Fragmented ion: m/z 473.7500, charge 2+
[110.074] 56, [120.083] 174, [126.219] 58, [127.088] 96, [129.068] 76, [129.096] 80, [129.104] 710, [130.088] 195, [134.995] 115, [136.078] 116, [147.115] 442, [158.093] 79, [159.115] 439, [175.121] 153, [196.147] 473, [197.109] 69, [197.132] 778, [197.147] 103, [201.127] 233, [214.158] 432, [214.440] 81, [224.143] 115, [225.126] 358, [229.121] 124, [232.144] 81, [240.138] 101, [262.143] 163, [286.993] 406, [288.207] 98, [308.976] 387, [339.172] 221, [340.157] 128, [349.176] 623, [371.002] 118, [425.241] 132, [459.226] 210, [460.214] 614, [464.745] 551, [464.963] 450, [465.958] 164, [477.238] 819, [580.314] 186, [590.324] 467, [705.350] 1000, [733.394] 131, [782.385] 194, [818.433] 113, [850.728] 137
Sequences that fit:
#1 QLDIQSDK | 0.99
Modified residues: none
Molecular formula: C39H67N11O16
Precursor mass error: +9.2 ppm
Bonds covered: 7 of 7
Protein match: Ubiquitin carboxyl-terminal hydrolase 10 (USP10, Q14694)
Position in protein: 632-639
Species: Homo sapiens
Order taken from the database: none
Fragment annotation:
- y6, 705.350
- y4, 477.238
- y1-18, 129.104
- y3, 349.176
- y4-17, 460.214
- precursor-18(2+), 464.745
- y5, 590.324
- y1, 147.115
- a2, 214.158
- b2-17, 225.126
- int LD-28, 201.127
- b3-18, 339.172
- y4-18, 459.226
- y1-17, 130.088
- b7-18, 782.385
- b5-18, 580.314
- y2, 262.143
- b3-17, 340.157
- int LD, 229.121
- b2-18, 224.143
- y7, 818.433

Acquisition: Taxon: Homo sapiens. Fragmentation technique: HCD.